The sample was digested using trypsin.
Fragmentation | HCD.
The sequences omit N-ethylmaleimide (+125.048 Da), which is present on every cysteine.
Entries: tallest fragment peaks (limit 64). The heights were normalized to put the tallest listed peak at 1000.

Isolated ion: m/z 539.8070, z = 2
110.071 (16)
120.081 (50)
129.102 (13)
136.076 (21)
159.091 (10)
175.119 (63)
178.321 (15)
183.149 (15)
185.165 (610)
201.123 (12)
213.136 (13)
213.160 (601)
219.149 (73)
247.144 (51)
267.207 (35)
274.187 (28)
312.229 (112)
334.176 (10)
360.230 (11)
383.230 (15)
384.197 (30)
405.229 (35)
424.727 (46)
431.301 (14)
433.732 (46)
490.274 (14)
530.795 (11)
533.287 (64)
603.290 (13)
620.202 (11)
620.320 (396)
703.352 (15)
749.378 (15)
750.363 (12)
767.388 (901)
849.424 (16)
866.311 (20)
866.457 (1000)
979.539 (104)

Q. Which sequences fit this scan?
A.
* VLVFSQMVR (prob. 0.99)

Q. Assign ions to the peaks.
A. 866.457 is y7, 767.388 is y6, 185.165 is a2, 213.160 is b2, 620.320 is y5, 312.229 is b3, 979.539 is y8, 219.149 is int. VF-CO, 533.287 is y4, 175.119 is y1, 247.144 is int. VF, 120.081 is imm(F), 424.727 is y7-H2O++, 433.732 is y7++, 405.229 is y3, 384.197 is y6++, 274.187 is y2, 849.424 is y7-NH3, 749.378 is y6-H2O, 490.274 is y8++, 603.290 is y5-NH3, 750.363 is y6-NH3, 360.230 is int. LVF, 334.176 is int. VFS

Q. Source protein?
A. BY PROTMAP: gi|472586536|gb|EMS24055.1| ATP-dependent DNA helicase Hrp3 [Rhodosporidium toruloides NP11] gi|647397939|emb|CDR41387.1| RHTO0S06e01398g1_1 [Rhodosporidium toruloides] (FGENESH: predicted gene_2.58, A0A0K3C841, Rhodotorula toruloides), residues 828 to 836 (not unique: other genes encoding it, 3).

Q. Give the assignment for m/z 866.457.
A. The signal at m/z 866.457 corresponds to y7, namely the last 7 residues (VFSQMVR), charge 1+.

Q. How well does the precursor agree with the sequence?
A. -1.0 ppm, based on a calculated m/z of 539.8075.

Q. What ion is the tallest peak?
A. The ion observed at m/z 866.457 is y7. It represents the last 7 residues (VFSQMVR), charge 1+.